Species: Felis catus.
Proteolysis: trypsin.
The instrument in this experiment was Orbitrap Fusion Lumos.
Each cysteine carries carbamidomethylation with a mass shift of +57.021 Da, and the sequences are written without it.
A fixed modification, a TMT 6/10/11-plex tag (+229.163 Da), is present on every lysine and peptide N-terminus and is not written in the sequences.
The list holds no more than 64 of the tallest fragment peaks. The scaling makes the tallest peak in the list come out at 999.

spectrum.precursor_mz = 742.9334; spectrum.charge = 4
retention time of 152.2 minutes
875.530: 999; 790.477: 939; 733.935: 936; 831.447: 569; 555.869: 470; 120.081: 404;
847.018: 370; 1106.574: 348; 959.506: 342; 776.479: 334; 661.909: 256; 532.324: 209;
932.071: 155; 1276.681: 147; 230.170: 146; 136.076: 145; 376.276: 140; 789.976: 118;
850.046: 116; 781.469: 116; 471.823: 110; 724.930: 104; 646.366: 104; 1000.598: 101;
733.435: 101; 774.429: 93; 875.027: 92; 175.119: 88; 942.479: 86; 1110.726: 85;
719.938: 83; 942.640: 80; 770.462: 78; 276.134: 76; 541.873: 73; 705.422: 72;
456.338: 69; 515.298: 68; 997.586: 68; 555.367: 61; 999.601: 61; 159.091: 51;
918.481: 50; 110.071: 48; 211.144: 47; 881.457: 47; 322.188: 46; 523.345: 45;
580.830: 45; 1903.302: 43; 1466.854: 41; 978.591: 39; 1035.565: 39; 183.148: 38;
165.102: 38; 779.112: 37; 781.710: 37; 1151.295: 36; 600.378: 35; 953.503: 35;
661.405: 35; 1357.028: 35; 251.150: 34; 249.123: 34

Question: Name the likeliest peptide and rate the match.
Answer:
1) IIKEPAPDSGLLGLFQGQNPLFR 0.99

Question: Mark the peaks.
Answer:
175.119,y1 +R
322.188,y2 +F
532.324,y4 +PL
646.366,y5 +N
774.429,y6 +Q
831.447,y7 +G
959.506,y8 +Q
1106.574,y9 +F
1276.681,y11 +GL
456.338,b2 +II
942.640,b4 +KE
471.823,b4²⁺
1110.726,b6 +PA
555.869,b6²⁺
661.909,b8²⁺ +PD
705.422,b9²⁺ +S
1466.854,b10 +G
733.935,b10²⁺
790.477,b11²⁺ +L
847.018,b12²⁺ +L
875.530,b13²⁺ +G
932.071,b14²⁺ +L
515.298,y4-NH3
942.479,y8-NH3
724.930,b10-H2O²⁺
781.469,b11-H2O²⁺
183.148,int. PL-CO
211.144,int. PL
276.134,int. FQ
120.081,immonium F
230.170,tag ion

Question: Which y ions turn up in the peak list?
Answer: y1, y2, y4, y5, y6, y7, y8, y9 and y11.